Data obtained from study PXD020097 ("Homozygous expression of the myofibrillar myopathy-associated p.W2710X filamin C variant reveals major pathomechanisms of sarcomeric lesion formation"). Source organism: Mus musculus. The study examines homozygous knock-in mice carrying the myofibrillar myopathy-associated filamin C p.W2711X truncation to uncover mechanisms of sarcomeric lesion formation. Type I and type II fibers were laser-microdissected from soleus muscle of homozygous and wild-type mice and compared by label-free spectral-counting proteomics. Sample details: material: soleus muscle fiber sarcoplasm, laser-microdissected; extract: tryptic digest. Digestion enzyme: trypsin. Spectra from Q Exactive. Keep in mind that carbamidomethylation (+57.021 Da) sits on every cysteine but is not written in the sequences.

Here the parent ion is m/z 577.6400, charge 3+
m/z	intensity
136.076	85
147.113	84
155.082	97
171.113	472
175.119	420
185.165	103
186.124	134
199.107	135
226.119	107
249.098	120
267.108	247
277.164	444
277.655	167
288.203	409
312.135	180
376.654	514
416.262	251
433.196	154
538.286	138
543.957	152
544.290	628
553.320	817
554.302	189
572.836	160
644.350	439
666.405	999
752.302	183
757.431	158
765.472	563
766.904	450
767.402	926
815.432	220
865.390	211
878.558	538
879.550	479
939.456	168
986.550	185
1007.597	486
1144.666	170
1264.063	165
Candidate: TPGAMEHELVLHQLR
Probability correct: 0.99
Modifications: none; Mass error: +2.8 ppm; Bond coverage: 11 of 14; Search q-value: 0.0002; Neutral mass: 1729.898 Da; Residues the ladder does not order: G3-E6
Ion assignments:
136.076	85	?
147.113	84	?
155.082	97	int(PG)
171.113	472	a2
175.119	420	y1
185.165	103	?
186.124	134	?
199.107	135	b2
226.119	107	int(PGA)
249.098	120	int(EH-H2O)
267.108	247	int(EH)
277.164	444	y4++
277.655	167	?
288.203	409	y2
312.135	180	?
376.654	514	?
416.262	251	y3
433.196	154	?
538.286	138	?
543.957	152	y14+++
544.290	628	?
553.320	817	y4
554.302	189	?
572.836	160	y9++
644.350	439	?
666.405	999	y5
752.302	183	?
757.431	158	?
765.472	563	y6
766.904	450	y13++
767.402	926	?
815.432	220	y14++
865.390	211	?
878.558	538	y7
879.550	479	?
939.456	168	?
986.550	185	?
1007.597	486	y8
1144.666	170	y9
1264.063	165	?